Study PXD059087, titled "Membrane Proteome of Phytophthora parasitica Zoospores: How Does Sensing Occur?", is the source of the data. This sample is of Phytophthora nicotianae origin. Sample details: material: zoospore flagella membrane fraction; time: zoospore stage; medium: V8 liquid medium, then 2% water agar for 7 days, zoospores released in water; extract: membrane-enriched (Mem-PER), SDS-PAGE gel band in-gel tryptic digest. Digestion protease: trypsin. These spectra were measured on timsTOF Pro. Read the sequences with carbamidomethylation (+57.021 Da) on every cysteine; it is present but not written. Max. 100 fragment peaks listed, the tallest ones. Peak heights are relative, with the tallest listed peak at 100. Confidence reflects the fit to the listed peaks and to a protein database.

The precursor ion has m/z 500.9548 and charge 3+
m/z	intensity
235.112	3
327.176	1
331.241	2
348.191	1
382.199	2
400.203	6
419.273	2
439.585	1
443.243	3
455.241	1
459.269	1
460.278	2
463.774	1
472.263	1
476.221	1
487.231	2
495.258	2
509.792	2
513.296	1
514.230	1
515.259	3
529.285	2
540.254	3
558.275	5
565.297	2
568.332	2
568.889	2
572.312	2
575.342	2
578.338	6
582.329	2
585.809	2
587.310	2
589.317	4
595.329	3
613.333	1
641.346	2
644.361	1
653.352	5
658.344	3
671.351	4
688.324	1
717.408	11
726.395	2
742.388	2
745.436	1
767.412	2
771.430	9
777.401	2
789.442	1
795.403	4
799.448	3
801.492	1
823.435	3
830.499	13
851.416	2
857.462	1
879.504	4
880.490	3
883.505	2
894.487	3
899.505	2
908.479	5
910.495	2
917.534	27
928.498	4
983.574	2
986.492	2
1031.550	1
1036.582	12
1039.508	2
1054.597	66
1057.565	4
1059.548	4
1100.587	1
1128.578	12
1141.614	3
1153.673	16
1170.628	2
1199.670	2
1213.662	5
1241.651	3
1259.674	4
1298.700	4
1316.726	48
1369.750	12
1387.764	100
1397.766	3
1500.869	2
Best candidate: IAYVHSLKEEAIK
Certainty: 99%
Could also be: -
Mods: none
Formula: C69H113N17O20
Monoisotopic mass: 1499.8348 Da
Precursor mass error: +5.2 ppm
Explained intensity: 68%
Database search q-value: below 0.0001
Peaks accounted for: 327.176 b6-H2O++, 348.191 b3, 443.243 y4-NH3, 459.269 y8++, 460.278 y4, 487.231 YVHS internal, 568.332 y10-H2O++, 585.809 b10++, 589.317 y5, 653.352 b6-H2O, 671.351 b6, 717.408 y6, 830.499 y7, 899.505 y8-H2O, 917.534 y8, 1036.582 y9-H2O, 1054.597 y9, 1153.673 y10, 1170.628 b10, 1213.662 a11, 1241.651 b11, 1298.700 y11-H2O, 1316.726 y11, 1369.750 y12-H2O, 1387.764 y12